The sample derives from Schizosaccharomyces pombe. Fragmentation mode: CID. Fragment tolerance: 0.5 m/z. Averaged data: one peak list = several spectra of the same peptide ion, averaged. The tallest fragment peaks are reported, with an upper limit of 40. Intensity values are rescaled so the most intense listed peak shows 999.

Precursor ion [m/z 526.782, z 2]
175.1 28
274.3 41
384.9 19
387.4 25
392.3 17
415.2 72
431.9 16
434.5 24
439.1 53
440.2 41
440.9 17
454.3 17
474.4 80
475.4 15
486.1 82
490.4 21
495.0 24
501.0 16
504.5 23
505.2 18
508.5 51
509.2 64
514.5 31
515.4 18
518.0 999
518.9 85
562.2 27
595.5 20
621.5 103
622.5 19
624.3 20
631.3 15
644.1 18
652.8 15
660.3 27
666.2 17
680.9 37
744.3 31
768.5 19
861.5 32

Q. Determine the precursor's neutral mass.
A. Taking the proton mass 1.00728 off the m/z and then multiplying by 2 gives 1051.549 Da.

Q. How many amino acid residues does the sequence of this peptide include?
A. Length: 9 residues.

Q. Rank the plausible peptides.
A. QGVM[Oxidation]FSLVR (99%)

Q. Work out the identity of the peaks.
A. 518.0 (precursor-H2O 2+), 621.5 (y5), 474.4 (y4), 415.2 (b4-NH3), 274.3 (y2), 861.5 (b8-NH3), 175.1 (y1), 387.4 (y3), 434.5 (y7 2+), 622.5 (y5 iso1), 475.4 (y4 iso1)

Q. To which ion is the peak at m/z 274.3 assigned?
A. The signal at m/z 274.3 corresponds to y2, namely the last 2 residues (VR), charge 1+.

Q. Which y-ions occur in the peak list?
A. y1, y2, y3, y4, y5 and y7.